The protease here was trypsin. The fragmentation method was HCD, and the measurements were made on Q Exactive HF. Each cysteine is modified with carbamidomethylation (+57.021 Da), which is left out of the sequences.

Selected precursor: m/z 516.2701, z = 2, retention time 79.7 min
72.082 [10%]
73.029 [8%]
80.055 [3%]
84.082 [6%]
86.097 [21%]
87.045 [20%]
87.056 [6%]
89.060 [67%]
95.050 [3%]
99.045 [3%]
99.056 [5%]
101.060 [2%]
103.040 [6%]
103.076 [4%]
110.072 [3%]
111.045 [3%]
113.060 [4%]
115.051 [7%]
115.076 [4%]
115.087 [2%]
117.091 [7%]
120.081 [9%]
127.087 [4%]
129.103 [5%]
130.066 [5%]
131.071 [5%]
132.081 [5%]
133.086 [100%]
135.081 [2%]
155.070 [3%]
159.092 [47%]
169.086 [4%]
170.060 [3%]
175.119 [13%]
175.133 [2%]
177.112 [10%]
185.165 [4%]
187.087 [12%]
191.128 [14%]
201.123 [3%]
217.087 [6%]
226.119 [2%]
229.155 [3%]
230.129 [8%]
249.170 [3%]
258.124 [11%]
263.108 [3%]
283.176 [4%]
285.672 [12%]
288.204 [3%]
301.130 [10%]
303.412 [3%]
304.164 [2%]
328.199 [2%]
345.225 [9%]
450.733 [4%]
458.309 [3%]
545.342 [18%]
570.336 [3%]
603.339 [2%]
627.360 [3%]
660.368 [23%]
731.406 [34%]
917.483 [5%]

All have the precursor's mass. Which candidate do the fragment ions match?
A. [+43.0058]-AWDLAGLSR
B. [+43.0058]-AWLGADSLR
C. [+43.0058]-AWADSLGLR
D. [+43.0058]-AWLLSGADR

[+43.0058]-AWADSLGLR, option C.

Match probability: 90%
What each peak is: y1 = 175.119; y2 = 288.204; y3 = 345.225; y4 = 458.309; y5 = 545.342; y6 = 660.368; y7 = 731.406; y8 = 917.483; b1 = 115.051; b2 = 301.130; y3-NH3 = 328.199; y8-NH3 2+ = 450.733; a1 = 87.056; immonium L/I = 86.097; immonium W = 159.092